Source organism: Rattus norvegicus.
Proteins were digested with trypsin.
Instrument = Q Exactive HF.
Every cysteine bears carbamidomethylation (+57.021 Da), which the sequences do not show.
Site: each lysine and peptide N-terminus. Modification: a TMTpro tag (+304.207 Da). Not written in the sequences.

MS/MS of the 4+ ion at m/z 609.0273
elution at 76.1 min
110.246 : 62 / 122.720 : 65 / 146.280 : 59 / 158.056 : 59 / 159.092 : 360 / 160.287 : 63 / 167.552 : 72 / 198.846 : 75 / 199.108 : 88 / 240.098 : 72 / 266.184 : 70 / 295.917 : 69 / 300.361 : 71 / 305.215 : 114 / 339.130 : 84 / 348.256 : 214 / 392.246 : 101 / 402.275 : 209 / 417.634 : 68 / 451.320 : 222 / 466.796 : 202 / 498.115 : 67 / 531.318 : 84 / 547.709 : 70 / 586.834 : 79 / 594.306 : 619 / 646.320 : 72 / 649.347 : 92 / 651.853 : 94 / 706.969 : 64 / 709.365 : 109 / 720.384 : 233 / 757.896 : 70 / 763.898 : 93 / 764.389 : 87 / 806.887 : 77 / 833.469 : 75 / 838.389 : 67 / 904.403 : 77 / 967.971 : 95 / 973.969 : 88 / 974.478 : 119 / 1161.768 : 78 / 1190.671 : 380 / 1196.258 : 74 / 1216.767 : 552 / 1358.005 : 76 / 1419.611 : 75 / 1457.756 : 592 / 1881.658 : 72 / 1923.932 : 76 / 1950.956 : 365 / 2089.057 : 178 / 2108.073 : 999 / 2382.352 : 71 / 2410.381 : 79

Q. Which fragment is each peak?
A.
451.320	y1
402.275	y4 2+
466.796	y5 2+
531.318	y6 2+
1190.671	y7
392.246	b1
594.306	b3
586.834	y7-H2O 2+
651.853	y8-NH3 2+
159.092	immonium W
305.215	tag ion

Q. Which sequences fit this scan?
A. SSDWS(ph)S(ph)EEEEPVRK 0.98